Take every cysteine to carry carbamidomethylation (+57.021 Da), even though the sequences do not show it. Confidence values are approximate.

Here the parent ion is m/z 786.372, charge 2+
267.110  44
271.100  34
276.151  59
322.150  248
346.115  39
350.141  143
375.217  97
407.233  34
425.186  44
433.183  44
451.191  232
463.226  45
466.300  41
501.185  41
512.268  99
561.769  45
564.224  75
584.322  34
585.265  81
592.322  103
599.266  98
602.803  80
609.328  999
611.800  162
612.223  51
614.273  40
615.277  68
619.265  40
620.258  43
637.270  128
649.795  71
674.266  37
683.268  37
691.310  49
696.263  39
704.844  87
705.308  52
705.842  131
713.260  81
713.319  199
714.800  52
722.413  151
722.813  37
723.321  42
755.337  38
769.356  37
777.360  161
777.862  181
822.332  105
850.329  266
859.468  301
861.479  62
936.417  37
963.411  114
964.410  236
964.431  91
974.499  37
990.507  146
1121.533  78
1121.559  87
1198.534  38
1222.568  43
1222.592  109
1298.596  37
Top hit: YWTMMHIPHVEK
P(correct): 99%
Modifications: none; Formula: C73H106N18O17S2; Calculated mass: 1570.7425 Da; Matched intensity: 63%; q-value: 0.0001; Neutral mass: 1570.729 Da; Cleavage: one end was not made by the enzyme; Residues whose order the peaks leave open: P8-H9
Assignments:
276.151	y2+
322.150	a2+
350.141	b2+
375.217	y3+
433.183	b3-H2O+
451.191	b3+
463.226	int PHVE
501.185	int TMMH
564.224	b4-H2O+
599.266	b9++
609.328	y5+
611.800	y10++
704.844	y11++
713.319	b11++
722.413	y6+
777.360	prec-H2O++
777.862	prec-NH3++
822.332	a6+
850.329	b6+
859.468	y7+
963.411	b7+
990.507	y8+
1121.559	y9+
1222.592	y10+

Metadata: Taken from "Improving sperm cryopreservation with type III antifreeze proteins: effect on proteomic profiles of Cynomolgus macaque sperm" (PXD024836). Conditions of this sample: organism: Macaca fascicularis; material: sperm. Digestion was done with trypsin. Instrument: timsTOF Pro.